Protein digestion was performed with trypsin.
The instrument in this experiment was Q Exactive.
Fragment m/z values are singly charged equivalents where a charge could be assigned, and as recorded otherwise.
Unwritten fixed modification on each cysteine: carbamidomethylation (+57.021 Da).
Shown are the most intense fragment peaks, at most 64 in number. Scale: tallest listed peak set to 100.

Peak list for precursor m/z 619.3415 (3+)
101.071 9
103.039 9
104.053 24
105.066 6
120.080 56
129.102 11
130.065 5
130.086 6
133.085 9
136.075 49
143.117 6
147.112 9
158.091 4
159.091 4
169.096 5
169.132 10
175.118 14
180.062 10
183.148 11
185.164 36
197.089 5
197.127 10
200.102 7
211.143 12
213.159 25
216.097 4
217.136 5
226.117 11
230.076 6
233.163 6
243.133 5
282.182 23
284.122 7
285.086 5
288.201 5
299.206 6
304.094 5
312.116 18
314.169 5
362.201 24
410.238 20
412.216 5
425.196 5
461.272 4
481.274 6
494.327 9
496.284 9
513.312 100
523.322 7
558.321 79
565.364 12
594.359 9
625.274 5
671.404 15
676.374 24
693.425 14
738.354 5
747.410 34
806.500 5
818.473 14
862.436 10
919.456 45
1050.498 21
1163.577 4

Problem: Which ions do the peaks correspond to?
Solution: 175.118 (y1+); 288.201 (y2+); 513.312 (y4+); 676.374 (y5+); 747.410 (y6+); 862.436 (y7+); 919.456 (y8+); 1050.498 (y9+); 1163.577 (y10+); 213.159 (b2+); 494.327 (b5+); 565.364 (b6+); 693.425 (b7+); 158.091 (y1-NH3+); 496.284 (y4-NH3+); 185.164 (a2+); 169.096 (int AP); 183.148 (int PL-CO); 200.102 (int AQ); 211.143 (int PL); 226.117 (int PQ); 282.182 (int APL); 304.094 (int MGD); 410.238 (int PLAQ); 523.322 (int PLAQI); 101.071 (Imm-Q); 104.053 (Imm-M); 136.075 (Imm-Y)

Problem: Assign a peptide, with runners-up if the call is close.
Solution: LVAPLAQIMGDAYPQLR - almost certain

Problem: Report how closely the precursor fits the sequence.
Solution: Error 0.0 ppm vs. calculated m/z 619.3415.

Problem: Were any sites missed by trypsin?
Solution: The peptide contains none.

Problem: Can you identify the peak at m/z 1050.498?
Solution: The ion at m/z 1050.498 is y9+, corresponding to the last 9 residues (MGDAYPQLR), charge 1+.